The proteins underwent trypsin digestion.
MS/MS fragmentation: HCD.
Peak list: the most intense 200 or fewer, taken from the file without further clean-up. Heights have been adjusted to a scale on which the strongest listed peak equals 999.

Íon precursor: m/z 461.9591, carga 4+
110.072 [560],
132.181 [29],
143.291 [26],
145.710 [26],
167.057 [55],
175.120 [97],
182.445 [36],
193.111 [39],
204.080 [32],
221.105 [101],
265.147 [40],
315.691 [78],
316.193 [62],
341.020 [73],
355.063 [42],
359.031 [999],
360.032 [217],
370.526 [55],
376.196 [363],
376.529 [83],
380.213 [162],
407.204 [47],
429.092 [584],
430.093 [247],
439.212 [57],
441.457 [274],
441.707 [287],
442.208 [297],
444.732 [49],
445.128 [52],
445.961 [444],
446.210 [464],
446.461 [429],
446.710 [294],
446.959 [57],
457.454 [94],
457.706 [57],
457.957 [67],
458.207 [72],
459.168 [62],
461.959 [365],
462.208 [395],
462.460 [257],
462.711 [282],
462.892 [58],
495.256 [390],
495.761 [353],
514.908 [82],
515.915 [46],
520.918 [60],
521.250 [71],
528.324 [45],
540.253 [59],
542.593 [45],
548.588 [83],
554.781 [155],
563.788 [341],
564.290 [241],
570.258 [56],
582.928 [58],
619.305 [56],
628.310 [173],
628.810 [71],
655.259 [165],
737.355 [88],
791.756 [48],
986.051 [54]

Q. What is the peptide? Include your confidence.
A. HM(ox)SSMEHTEEGLRER (95%) or HMSSM(ox)EHTEEGLRER (5%)

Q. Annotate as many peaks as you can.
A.
| m/z | ion |
|---|---|
| 110.07 | Imm-H |
| 175.12 | y1+ |
| 221.11 | b2-CH4SO+ |
| 315.69 | y5++ |
| 316.19 | y5++ iso1 |
| 376.20 | y9+++ |
| 376.53 | y9+++ iso1 |
| 380.21 | y6++ |
| 444.73 | y7++ |
| 445.96 | p-CH4SO++++ |
| 446.21 | p-CH4SO++++ iso1 |
| 446.46 | p-CH4SO++++ iso2 |
| 446.71 | p-CH4SO++++ iso3 |
| 457.45 | p-H2O++++ |
| 457.71 | p-NH3++++ |
| 457.96 | p-NH3++++ iso1 |
| 458.21 | p-NH3++++ iso2 |
| 459.17 | b4+ |
| 461.96 | p++++ |
| 462.21 | p++++ iso1 |
| 462.46 | p++++ iso2 |
| 462.71 | p++++ iso3 |
| 495.26 | y8++ |
| 495.76 | y8++ iso1 |
| 520.92 | y13+++ |
| 521.25 | y13+++ iso1 |
| 554.78 | y9-H2O++ |
| 563.79 | y9++ |
| 564.29 | y9++ iso1 |
| 619.31 | y10-H2O++ |
| 628.31 | y10++ |
| 628.81 | y10++ iso1 |
| 655.26 | b6-CH4SO+ |
| 737.36 | y12++ |

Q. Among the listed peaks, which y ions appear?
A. y1, y5, y6, y7, y8, y9, y10, y12 and y13.

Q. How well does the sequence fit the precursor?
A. The theoretical value, m/z 461.9558, yields a relative error of +7.1 ppm.

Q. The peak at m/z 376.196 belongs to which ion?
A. At m/z 376.196 the ion is y9+++, which denotes the last 9 residues (HTEEGLRER), charge 3+.

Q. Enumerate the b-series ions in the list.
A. b4.